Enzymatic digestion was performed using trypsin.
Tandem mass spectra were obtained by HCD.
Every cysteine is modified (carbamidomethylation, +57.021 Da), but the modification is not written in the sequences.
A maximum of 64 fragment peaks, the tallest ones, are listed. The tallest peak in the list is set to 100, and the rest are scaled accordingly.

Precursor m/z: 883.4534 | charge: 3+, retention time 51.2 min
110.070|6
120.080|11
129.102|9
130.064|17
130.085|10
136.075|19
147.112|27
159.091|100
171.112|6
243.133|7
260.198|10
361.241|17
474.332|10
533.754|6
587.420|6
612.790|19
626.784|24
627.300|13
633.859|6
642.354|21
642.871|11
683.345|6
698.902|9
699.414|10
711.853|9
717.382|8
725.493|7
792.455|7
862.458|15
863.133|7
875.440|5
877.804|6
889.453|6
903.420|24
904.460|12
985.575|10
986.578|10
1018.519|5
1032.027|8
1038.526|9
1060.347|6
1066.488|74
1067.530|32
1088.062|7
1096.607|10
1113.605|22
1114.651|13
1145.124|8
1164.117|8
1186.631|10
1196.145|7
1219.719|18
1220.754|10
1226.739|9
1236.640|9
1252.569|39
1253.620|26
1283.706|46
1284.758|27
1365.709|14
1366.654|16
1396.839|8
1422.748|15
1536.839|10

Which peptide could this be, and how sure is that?
LGFGRADGEYWLGLQNM[Oxidation]HLLTLK
Match probability: 0.99

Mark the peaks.
159.09 imm. W, 1066.49 b10, 1283.71 y11, 1252.57 b11, 147.11 y1, 903.42 b9, 626.78 b11++, 1113.61 y9, 642.35 y11++, 136.08 imm. Y, 1219.72 y11-CH4SO, 361.24 y3, 120.08 imm. F, 474.33 y4, 260.20 y2, 130.09 y1-NH3, 129.10 y1-H2O, 711.85 b13++, 698.90 y12++, 717.38 b7, 633.86 y11-NH3++, 533.75 b10++, 587.42 y5, 110.07 imm. H, 889.45 b16++, 171.11 b2, 683.35 b12++, 875.44 a9

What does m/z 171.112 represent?
The peak at m/z 171.112 is assigned to b2, which represents the first 2 residues (LG), charge 1+.

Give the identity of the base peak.
The peak at m/z 159.091 is the ion imm. W, which here means the immonium ion of tryptophan.

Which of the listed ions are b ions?
b2, b7, b9, b10, b11, b12, b13 and b16.

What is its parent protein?
Microfibril-associated glycoprotein 4 (MFAP4, P55083), residues 101 to 123.